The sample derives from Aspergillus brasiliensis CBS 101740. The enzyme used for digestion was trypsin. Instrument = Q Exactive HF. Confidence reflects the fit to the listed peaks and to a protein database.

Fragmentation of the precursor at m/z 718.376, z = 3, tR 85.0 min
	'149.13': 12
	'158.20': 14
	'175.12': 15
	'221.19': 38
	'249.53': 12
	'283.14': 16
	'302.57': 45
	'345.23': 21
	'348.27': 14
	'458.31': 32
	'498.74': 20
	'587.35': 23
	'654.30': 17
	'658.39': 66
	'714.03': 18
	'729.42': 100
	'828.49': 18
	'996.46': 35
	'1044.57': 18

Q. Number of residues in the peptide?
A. Its length is 19 residues.

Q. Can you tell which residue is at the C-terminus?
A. Arginine (R)

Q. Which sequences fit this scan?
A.
  FYKIDVDDLSEVAAELGIR | 99%

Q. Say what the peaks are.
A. 175.12 = y1, 345.23 = y3, 458.31 = y4, 587.35 = y5, 658.39 = y6, 729.42 = y7, 828.49 = y8, 1044.57 = y10, 996.46 = b8, 498.74 = b8 2+, 654.30 = b11-H2O 2+, 283.14 = a2

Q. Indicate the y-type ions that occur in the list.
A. y1, y3, y4, y5, y6, y7, y8 and y10.

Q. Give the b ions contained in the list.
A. b8.

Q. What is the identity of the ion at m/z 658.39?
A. The peak at m/z 658.39 belongs to y6, i.e. the last 6 residues (AELGIR), charge 1+.